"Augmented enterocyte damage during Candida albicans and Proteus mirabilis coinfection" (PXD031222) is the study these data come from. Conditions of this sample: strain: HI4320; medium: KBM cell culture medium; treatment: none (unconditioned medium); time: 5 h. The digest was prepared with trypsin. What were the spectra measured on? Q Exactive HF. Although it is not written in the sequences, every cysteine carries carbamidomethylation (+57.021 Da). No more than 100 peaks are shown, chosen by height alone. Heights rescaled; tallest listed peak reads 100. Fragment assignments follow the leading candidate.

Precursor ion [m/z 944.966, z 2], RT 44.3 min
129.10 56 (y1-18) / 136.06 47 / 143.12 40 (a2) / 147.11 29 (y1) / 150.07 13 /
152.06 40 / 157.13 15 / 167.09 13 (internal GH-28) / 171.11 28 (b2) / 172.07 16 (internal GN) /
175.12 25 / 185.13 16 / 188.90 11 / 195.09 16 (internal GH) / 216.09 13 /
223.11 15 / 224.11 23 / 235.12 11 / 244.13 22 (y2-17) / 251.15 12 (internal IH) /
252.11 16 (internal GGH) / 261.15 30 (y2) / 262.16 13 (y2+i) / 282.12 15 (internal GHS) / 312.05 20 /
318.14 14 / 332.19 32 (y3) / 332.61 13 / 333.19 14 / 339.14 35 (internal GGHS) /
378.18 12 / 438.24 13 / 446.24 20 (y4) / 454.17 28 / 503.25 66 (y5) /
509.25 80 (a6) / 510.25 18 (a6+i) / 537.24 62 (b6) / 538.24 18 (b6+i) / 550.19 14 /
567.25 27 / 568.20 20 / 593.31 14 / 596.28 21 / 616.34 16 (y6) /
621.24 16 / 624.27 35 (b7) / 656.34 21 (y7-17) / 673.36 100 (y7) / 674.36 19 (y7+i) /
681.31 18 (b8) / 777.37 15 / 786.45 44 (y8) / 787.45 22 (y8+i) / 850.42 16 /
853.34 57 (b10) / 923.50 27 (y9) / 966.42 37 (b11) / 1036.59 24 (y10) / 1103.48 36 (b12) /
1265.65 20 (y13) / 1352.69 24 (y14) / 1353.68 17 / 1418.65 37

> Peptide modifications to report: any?
Yes. To report: deamidation on N3.

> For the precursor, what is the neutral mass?
1887.917 Da, the result of (m/z minus 1.00728) times 2.

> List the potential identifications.
GLN[Deamidated]GGHSGGDIHLGLGNANK
ID confidence: good, 90%
Competing matches: none found